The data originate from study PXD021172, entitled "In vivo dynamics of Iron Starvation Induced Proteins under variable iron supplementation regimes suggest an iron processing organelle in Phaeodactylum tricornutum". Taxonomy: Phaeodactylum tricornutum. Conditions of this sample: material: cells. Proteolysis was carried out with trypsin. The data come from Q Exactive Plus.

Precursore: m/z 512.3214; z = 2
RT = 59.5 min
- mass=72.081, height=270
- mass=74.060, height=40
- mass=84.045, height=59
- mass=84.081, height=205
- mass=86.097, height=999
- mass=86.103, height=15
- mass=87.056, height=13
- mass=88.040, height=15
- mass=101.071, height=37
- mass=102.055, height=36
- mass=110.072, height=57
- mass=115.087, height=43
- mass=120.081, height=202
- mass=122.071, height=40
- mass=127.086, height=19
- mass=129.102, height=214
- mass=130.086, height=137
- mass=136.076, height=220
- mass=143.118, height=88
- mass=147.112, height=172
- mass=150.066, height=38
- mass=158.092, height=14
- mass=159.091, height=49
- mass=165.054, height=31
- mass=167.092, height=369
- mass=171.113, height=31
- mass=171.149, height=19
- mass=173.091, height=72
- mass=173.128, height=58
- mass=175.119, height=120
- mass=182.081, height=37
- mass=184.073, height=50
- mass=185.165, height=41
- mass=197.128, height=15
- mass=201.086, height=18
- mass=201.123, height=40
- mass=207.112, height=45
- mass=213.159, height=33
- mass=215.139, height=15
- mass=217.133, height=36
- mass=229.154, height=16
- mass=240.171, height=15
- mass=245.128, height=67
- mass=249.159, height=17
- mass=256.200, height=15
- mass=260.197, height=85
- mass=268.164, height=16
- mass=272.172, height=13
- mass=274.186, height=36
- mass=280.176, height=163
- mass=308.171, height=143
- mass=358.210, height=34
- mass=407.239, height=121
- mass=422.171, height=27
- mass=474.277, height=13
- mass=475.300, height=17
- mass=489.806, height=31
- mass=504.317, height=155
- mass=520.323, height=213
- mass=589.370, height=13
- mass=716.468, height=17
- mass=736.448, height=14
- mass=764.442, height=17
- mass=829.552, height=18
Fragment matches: 147.112 = y1; 260.197 = y2; 504.317 = y4; 716.468 = y6; 829.552 = y7; 308.171 = b2; 407.239 = b3; 520.323 = b4; 764.442 = b6; 129.102 = y1-H2O; 130.086 = y1-NH3; 167.092 = a1; 280.176 = a2; 736.448 = a6; 185.165 = internal-IV-CO; 213.159 = internal-IV; 217.133 = internal-PF-CO; 245.128 = internal-PF; 358.210 = internal-IPF; 72.081 = V immonium; 84.081 = K-NH3 immonium; 86.097 = L/I immonium; 110.072 = H immonium; 120.081 = F immonium
Call: (cam)-HIVIPFLK
Assignment confidence: weak, 55%
Alternative assignments: H(cam)IVIPFLK - very weak, 30%
Neutral mass: 1022.628 Da